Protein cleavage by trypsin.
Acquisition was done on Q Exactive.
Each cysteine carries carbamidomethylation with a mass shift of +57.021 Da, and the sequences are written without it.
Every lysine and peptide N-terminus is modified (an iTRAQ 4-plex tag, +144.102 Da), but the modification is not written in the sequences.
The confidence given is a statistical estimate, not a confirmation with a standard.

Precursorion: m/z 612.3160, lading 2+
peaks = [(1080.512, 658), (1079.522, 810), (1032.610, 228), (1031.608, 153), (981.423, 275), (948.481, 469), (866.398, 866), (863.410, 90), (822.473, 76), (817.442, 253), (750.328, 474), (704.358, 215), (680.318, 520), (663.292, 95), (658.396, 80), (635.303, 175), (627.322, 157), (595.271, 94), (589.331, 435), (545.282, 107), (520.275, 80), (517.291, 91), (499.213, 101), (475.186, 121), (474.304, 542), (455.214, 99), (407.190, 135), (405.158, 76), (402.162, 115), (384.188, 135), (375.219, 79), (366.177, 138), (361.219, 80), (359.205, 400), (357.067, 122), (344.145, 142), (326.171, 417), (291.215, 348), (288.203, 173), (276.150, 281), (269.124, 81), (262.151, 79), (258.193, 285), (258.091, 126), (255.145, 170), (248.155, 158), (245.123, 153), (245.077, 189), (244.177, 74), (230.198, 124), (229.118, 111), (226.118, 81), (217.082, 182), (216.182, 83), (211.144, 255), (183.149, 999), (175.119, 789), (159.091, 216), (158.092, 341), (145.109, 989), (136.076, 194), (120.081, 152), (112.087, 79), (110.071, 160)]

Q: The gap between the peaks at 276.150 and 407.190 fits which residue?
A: A difference of 131.040 is observed; it matches methionine (M), residue mass 131.040.

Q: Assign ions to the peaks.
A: 175.12 y1+, 262.15 y2+, 361.22 y3+, 474.30 y4+, 589.33 y5+, 704.36 y6+, 817.44 y7+, 948.48 y8+, 276.15 b1+, 407.19 b2+, 520.28 b3+, 635.30 b4+, 750.33 b5+, 863.41 b6+, 158.09 y1-NH3+, 245.12 y2-NH3+, 248.16 a1+, 344.15 int. LDD, 475.19 int. MLDD, 112.09 Imm-R-NH3, 145.11 cleaved tag

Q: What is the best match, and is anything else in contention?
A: MMLDDIVSR - confident, 99%

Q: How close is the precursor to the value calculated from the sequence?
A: Theoretical m/z 612.3159; mass error +0.2 ppm.

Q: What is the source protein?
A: Far upstream element-binding protein 2 (Khsrp, Q3U0V1), residues 207 to 215.

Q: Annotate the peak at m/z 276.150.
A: The peak at m/z 276.150 is the ion b1+, which here means the first residue (M), charge 1+.